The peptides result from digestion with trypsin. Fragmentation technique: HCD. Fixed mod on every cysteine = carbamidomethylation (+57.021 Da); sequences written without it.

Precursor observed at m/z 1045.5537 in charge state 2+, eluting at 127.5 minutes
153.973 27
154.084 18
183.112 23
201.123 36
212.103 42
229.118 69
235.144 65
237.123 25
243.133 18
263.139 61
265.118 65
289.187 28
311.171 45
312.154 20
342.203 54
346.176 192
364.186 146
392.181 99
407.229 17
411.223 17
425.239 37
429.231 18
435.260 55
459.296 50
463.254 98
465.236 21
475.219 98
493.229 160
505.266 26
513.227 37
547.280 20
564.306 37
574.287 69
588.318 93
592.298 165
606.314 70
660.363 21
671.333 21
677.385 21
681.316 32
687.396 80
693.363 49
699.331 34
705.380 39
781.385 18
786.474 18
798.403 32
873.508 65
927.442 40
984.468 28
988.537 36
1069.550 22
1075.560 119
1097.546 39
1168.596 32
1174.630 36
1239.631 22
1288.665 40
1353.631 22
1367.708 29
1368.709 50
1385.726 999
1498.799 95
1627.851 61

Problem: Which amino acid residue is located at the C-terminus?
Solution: That is lysine (K).

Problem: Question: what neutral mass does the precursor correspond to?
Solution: Result 2089.093 Da; calc: (m/z − 1.00728) × 2.

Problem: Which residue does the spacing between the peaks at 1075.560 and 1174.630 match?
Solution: The distance between the peaks is 99.070, which fits the residue mass of valine (V), 99.068.

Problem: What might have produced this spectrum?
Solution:
#1 VTYVEIPNVSDSVVEGLAAK	0.99

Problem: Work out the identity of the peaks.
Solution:
1385.726: y(14)
346.176: b(3)-H2O
592.298: b(5)
493.229: TYVE internal
364.186: b(3)
1075.560: y(11)
392.181: YVE internal
463.254: b(4)
1498.799: y(15)
687.396: y(7)
229.118: VE internal
574.287: b(5)-H2O
235.144: YV-CO internal
265.118: TY internal
873.508: y(9)
1627.851: y(16)
263.139: YV internal
435.260: a(4)
342.203: VEI internal
459.296: y(5)
1368.709: y(14)-NH3
693.363: y(14)++
311.171: PNV internal
212.103: PN internal
1288.665: y(13)
705.380: b(6)
564.306: a(5)
513.227: PNVSD internal
201.123: b(2)
1174.630: y(12)
988.537: y(10)
1367.708: y(14)-H2O
289.187: y(3)
505.266: YVEI internal
237.123: TY-CO internal
183.112: b(2)-H2O
677.385: a(6)
786.474: y(8)
243.133: EI internal

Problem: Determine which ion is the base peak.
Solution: m/z 1385.726 is identified as y(14), representing the last 14 residues (PNVSDSVVEGLAAK), charge 1+.

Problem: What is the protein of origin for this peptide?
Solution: Uncharacterized protein (Bd0500, Q6MQG8, Bdellovibrio bacteriovorus), residues 56 to 75.

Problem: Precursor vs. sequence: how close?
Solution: Theoretical m/z 1045.5544; mass error -0.7 ppm.

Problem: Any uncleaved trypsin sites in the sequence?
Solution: Zero.